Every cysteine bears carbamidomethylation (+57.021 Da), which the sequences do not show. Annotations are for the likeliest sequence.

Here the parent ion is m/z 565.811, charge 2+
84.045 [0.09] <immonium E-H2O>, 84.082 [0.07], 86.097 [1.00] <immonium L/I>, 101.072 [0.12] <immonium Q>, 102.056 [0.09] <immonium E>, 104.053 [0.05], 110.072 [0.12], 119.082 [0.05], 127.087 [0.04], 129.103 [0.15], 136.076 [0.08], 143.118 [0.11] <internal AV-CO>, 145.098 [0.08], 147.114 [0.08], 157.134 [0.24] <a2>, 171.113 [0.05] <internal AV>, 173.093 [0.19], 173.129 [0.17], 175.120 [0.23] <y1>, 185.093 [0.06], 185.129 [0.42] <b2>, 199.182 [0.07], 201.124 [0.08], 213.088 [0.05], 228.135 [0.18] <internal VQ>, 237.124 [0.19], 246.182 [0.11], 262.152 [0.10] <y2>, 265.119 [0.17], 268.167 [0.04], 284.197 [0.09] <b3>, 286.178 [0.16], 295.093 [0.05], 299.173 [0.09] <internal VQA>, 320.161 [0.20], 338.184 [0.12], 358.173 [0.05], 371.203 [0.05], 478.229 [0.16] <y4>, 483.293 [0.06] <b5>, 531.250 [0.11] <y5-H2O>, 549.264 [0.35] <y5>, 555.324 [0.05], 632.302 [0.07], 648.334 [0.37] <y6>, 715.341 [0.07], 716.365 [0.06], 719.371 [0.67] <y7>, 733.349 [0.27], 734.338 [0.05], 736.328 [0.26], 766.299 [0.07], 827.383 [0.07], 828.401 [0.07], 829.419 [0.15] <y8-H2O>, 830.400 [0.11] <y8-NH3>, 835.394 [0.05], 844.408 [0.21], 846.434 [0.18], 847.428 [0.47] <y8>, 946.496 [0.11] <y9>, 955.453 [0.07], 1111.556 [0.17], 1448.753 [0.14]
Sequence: ALVQAVASESR
Assignment confidence: near certain, 99%
Molecular formula: C47H83N15O17
Calculated mass: 1129.6091 Da
Bonds covered: 8 of 10
Protein: Ribonuclease D (rnd, A0A7H8UKT4)
Residues: 308-318

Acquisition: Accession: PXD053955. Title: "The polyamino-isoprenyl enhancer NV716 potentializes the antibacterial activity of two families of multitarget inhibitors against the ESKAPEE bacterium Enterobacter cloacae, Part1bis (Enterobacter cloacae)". The sample analysed here came from Enterobacter cloacae. Recorded for this sample: strain: ATCC 23355; material: cell lysate; extract: streptavidin enrichment of click-labelled proteins. The sample was digested using trypsin. Note that the instrument was Q Exactive Plus. Note that fragments of known charge are reported as if singly charged.